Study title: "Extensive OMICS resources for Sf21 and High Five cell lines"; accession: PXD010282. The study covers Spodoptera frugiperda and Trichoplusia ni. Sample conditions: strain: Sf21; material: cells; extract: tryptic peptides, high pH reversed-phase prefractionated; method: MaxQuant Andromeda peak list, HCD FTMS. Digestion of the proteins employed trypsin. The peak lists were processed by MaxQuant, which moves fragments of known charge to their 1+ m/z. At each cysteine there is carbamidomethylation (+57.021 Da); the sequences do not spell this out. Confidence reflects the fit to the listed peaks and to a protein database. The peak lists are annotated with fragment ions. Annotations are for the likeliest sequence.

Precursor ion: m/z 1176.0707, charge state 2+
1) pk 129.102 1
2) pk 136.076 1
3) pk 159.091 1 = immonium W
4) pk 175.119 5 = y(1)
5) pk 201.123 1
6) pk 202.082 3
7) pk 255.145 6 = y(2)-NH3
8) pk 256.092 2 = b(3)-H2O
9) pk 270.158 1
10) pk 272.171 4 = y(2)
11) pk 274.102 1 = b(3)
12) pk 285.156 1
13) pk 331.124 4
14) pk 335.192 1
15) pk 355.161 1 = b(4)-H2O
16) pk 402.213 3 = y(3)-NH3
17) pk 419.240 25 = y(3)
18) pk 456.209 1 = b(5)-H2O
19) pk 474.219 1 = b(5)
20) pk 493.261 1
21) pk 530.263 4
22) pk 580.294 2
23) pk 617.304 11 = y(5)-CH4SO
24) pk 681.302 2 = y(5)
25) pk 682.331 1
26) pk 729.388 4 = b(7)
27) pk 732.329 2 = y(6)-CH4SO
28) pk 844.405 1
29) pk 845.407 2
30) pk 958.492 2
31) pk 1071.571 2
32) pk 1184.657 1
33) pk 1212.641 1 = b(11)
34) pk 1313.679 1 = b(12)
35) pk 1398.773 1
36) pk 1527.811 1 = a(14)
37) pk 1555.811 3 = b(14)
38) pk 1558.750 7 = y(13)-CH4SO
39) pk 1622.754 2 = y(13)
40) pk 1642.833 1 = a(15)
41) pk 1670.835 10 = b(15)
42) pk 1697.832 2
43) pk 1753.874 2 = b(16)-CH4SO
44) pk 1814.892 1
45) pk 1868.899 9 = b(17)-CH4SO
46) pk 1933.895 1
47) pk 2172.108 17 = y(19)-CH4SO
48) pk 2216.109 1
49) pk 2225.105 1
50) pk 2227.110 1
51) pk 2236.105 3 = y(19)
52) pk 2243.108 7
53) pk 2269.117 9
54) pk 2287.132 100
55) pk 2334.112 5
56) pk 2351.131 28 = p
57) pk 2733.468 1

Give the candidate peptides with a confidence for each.
DASVTVRPTWVTIEDM[Oxidation]DFPR (very strong, 99%)

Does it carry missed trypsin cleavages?
None.